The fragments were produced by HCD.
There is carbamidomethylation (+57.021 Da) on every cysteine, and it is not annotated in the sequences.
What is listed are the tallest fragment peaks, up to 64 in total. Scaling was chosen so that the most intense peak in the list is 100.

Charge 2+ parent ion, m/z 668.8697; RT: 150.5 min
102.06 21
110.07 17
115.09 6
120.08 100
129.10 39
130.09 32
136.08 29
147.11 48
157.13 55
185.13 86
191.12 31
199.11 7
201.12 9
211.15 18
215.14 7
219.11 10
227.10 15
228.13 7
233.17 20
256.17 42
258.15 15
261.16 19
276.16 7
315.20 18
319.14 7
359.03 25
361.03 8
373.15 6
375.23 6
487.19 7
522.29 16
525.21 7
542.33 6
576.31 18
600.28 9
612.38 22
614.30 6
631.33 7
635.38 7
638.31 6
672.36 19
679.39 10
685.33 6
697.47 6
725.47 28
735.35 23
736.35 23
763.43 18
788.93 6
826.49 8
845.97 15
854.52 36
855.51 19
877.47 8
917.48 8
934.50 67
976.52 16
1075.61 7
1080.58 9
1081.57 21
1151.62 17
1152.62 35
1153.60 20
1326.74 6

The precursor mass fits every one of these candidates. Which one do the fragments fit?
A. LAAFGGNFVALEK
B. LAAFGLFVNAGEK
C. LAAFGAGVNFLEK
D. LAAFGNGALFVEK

D

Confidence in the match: 0.99
Fragment assignments: 102.06 is imm. E; 120.08 is imm. F; 129.10 is y1-H2O; 130.09 is y1-NH3; 147.11 is y1; 157.13 is a2; 185.13 is b2; 191.12 is AF-CO internal; 219.11 is AF internal; 233.17 is LF-CO internal; 256.17 is b3; 258.15 is y2-H2O; 261.16 is LF internal; 276.16 is y2; 319.14 is FGN internal; 375.23 is y3; 522.29 is y4; 614.30 is b7-NH3; 635.38 is y5; 685.33 is b8-NH3; 763.43 is y7; 877.47 is y8; 917.48 is y9-NH3; 934.50 is y9; 1081.57 is y10; 1152.62 is y11
Likely interfering peptide: TLRAGLLEPEVFHLNPAK, charge 3, m/z 669.05; its peaks: 215.14 is b2; 315.20 is y3; 542.33 is y5; 612.38 is b6; 679.39 is y6; 725.47 is b7; 1151.62 is y10; 1326.74 is b12